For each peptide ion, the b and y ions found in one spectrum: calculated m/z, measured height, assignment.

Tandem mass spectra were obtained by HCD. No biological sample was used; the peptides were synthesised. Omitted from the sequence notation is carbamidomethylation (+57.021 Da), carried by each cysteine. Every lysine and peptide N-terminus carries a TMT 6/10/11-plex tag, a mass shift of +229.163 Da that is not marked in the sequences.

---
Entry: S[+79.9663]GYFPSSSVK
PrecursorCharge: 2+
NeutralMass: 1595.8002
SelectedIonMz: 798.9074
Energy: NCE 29
x: [376.276,397.169,417.250,454.190,475.344,562.376,617.253,649.408,736.440,764.322,833.493,980.561,1143.625,1200.646]
intensity: [50.00,33.01,3.00,3.00,13.00,14.00,26.00,13.00,5.00,45.00,100.00,22.00,3.00,16.00]
assignment: ["y1","b1","y6++","b2","y2","y3","b3","y4","y5","b4","y6","y7","y8","y9"]

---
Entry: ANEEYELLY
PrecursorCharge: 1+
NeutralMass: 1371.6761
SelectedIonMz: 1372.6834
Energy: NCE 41
x: [301.207,415.250,544.293,673.335,836.399,965.441,1078.525]
intensity: [45.00,50.00,66.99,100.00,32.01,20.00,1.00]
assignment: ["b1","b2","b3","b4","b5","b6","b7"]

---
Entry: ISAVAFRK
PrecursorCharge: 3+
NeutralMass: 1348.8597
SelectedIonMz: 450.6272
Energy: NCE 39
x: [266.692,340.226,343.254,375.745,376.276,425.279,430.286,460.798,487.803,501.323,504.314,532.377,600.392,671.429,679.445,750.482,818.497,920.588,1007.620]
intensity: [5.00,6.00,27.00,5.00,72.02,4.00,28.00,7.00,13.00,100.00,42.99,1.00,49.00,29.00,1.00,3.00,4.00,1.00,7.00]
assignment: ["y2++","y3++","b1","y4++","y1","y5++","b2","y6++","b7++","b3","y7++","y2","b4","b5","y3","y4","b6","y6","y7"]

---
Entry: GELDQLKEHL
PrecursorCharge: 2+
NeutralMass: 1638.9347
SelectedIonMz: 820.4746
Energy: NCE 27
x: [269.161,287.192,398.203,416.234,529.318,621.877,644.345,686.398,754.927,772.404,868.545,885.488,996.604,1111.631,1224.715,1371.788]
intensity: [14.00,4.00,7.00,15.00,8.00,16.00,58.01,50.98,100.00,6.00,6.00,7.00,30.00,6.00,7.00,5.00]
assignment: ["y2","b1","y3","b2","b3","b7++","b4","b8++","b9++","b5","y5","b6","y6","y7","y8","b8"]